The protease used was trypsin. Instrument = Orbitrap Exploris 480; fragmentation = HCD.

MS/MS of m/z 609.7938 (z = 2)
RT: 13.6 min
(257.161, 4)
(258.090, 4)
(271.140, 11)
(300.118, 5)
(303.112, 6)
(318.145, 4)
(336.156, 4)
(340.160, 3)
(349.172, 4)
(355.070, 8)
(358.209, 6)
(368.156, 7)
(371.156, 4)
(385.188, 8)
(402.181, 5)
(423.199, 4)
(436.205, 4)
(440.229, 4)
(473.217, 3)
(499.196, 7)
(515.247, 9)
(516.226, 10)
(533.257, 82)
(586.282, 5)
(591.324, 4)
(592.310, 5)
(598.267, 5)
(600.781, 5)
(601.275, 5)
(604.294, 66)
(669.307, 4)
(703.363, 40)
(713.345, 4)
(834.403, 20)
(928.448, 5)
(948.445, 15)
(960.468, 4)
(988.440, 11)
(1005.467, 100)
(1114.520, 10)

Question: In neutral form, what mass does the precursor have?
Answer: The neutral mass is 1217.573 Da, from (m/z − 1.00728) × 2.

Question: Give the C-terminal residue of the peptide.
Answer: Lysine, K.

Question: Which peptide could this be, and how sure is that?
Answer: NVGNMVAPSDSK (very strong)

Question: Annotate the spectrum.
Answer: y10 = 1005.467 | y5 = 533.257 | y6 = 604.294 | y7 = 703.363 | y8 = 834.403 | y9 = 948.445 | b3 = 271.140 | y10-NH3 = 988.440 | b5 = 516.226 | y5-H2O = 515.247 | b5-NH3 = 499.196 | b4-NH3 = 368.156 | GNM internal = 303.112 | VGNM internal = 402.181 | p-NH3^2 = 601.275 | b6-NH3 = 598.267 | PSD internal = 300.118 | y6-H2O = 586.282 | y3 = 349.172 | y4 = 436.205 | b7-NH3 = 669.307 | APSD internal = 371.156

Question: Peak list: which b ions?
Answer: b3 and b5.

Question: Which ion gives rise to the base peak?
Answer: The peak at m/z 1005.467 is y10: the last 10 residues (GNMVAPSDSK), charge 1+.

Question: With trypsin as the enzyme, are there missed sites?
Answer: Zero missed sites.

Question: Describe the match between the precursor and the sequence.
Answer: Expected m/z 609.7928; deviation +1.6 ppm.